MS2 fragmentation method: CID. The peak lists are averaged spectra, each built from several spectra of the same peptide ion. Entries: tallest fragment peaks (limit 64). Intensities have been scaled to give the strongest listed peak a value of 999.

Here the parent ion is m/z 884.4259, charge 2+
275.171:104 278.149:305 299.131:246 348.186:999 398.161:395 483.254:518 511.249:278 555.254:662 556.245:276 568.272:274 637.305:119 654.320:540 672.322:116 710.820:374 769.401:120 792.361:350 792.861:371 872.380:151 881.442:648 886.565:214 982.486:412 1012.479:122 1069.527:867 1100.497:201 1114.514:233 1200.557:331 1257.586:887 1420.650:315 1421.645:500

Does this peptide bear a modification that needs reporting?
No.

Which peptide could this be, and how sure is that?
LAYYGMSTNLVNYMK
Confidence: almost certain

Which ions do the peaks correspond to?
278.149: y2 +MK; 555.254: y4 +NY; 654.320: y5 +V; 881.442: y7 +NL; 982.486: y8 +T; 1069.527: y9 +S; 1200.557: y10 +M; 1257.586: y11 +G; 1420.650: y12 +Y; 710.820: y12++; 792.361: y13++ +Y; 348.186: b3 +LAY; 511.249: b4 +Y; 568.272: b5 +G; 1114.514: b10; 637.305: y5-NH3; 483.254: a4; 398.161: internal AYY; 792.861: y13++ isotope; 1421.645: y12 isotope

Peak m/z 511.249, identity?
The peak at m/z 511.249 is the ion b4, which here means the first 4 residues (LAYY), charge 1+.

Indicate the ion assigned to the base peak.
The ion at m/z 348.186 is b3, corresponding to the first 3 residues (LAY), charge 1+.

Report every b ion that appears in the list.
b3, b4, b5 and b10.